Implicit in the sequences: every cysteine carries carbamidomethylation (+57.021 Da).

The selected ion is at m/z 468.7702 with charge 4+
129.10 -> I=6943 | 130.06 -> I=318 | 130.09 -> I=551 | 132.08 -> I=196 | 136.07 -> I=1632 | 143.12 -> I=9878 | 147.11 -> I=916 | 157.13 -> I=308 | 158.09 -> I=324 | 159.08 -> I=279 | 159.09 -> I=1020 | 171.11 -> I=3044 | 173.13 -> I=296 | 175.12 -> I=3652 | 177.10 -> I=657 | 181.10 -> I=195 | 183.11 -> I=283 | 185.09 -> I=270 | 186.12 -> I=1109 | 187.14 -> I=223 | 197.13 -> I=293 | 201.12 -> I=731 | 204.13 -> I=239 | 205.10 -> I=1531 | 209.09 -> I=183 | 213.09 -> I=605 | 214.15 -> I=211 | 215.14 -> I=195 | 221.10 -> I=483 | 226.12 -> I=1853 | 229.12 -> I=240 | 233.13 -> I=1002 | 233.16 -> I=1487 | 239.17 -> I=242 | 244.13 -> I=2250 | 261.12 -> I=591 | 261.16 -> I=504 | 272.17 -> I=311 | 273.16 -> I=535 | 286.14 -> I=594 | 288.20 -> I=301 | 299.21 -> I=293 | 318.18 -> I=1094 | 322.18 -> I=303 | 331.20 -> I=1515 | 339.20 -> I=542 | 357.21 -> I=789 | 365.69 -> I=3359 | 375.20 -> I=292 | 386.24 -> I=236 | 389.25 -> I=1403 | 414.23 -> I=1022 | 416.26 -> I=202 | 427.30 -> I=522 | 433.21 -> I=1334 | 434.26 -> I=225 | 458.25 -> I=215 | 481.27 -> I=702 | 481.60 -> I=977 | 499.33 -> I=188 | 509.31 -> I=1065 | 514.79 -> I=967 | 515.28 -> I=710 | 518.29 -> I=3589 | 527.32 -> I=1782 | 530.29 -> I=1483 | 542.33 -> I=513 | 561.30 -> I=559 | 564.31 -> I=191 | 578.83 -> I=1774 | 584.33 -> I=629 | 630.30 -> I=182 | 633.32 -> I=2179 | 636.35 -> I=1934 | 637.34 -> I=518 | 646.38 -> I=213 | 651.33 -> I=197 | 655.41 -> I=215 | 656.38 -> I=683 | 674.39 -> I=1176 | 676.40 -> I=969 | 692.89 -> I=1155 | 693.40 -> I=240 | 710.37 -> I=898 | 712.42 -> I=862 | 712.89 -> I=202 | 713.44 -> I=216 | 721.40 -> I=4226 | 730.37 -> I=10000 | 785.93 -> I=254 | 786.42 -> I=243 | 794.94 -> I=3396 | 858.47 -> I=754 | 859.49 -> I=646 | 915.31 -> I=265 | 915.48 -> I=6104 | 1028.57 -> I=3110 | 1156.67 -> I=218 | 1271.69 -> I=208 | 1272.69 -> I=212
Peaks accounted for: y1+ 175.12, y2+ 288.20, y3+ 389.25, y4+ 518.29, y5+ 633.32, y6+ 730.37, y6++ 365.69, y7+ 858.47, y8+ 915.48, y8++ 458.25, y9+ 1028.57, y9++ 514.79, y10+ 1156.67, y10++ 578.83, y11+ 1271.69, y11++ 636.35, y12++ 692.89, y13++ 721.40, y13+++ 481.27, y14++ 794.94, y14+++ 530.29, b2+ 171.11, y1-NH3+ 158.09, y3-H2O++ 186.12, y13-NH3++ 712.89, y14-H2O++ 785.93, y14-NH3++ 786.42, b8-NH3++ 414.23, a2+ 143.12, internal FG-CO 177.10, internal PD-CO 185.09, internal TI-CO 187.14, internal TI-H2O 197.13, internal LD-CO 201.12, internal FG 205.10, internal PD 213.09, internal TI 215.14, internal LD 229.12, internal LF-CO 233.16, internal DK 244.13, internal LF 261.16, internal GLD 286.14, internal KLG 299.21, internal GLF 318.18, internal LDK 357.21, internal GLFG 375.20, internal KLGK 427.30, internal FGLD 433.21, y13+++ isotope 481.60, y11+ isotope 1272.69
Suggested sequence: IGLFGLDKLGKPDETIR (99%)
Modified residues: none
Molecular formula: C85H142N22O25
Precursor error: +0.0 ppm
Intensity explained: 70%
Bond coverage: 15 of 16
Protein match: Alanine glyoxylate aminotransferase (PHATRDRAFT_49601, B7GB64)
Protein positions: 426-442
Order not fixed by the main ion series: I1-G2

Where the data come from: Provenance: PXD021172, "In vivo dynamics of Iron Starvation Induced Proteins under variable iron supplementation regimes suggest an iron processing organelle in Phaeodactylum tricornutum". The analysed material came from Phaeodactylum tricornutum. Sample details: material: cells. The digestion used trypsin. Instrument used: Q Exactive Plus.